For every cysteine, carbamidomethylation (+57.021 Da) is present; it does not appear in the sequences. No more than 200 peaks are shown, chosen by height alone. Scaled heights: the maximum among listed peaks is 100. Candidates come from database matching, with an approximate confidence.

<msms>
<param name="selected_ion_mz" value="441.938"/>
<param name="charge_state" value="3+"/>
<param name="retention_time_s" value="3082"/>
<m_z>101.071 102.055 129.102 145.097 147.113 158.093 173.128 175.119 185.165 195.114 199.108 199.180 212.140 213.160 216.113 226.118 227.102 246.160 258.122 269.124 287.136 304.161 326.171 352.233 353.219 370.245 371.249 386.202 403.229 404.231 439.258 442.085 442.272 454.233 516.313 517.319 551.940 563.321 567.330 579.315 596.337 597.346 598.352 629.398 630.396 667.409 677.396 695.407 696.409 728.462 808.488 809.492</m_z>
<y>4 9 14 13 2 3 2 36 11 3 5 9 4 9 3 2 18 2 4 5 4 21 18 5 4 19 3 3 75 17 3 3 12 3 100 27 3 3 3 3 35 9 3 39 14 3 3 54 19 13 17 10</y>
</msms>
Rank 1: KLQPEVLLVER (confidence 0.99)
Formula: C60H106N16O17
Theoretical neutral mass: 1322.7922 Da
Bonds covered: 7 of 10
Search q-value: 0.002
Protein: Catalase-peroxidase (katG, A0A9R0NXZ1)
Termini: one end was not made by the enzyme
Peak identities: 101.071 -> imm(Q), 102.055 -> imm(E), 158.093 -> y_1-NH3, 175.119 -> y_1, 185.165 -> internal-VL-CO, 199.108 -> internal-PE-CO, 213.160 -> internal-VL, 226.118 -> internal-QP, 227.102 -> internal-PE, 287.136 -> y_2-NH3, 304.161 -> y_2, 326.171 -> internal-PEV, 352.233 -> b_3-H2O, 353.219 -> b_3-NH3, 370.245 -> b_3, 371.249 -> b_3 isotope, 386.202 -> y_3-NH3, 403.229 -> y_3, 404.231 -> y_3 isotope, 516.313 -> y_4, 517.319 -> y_4 isotope, 579.315 -> b_5-NH3, 596.337 -> b_5, 597.346 -> b_5 isotope, 598.352 -> b_5 2nd isotope, 629.398 -> y_5, 630.396 -> y_5 isotope, 667.409 -> a_6, 677.396 -> b_6-H2O, 695.407 -> b_6, 696.409 -> b_6 isotope, 728.462 -> y_6, 808.488 -> b_7, 809.492 -> b_7 isotope

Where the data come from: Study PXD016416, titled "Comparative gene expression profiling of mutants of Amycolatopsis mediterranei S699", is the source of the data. Species sampled: Amycolatopsis mediterranei S699. Conditions of this sample: material: cells. The enzyme used for digestion was trypsin. Instrument for these spectra: Q Exactive.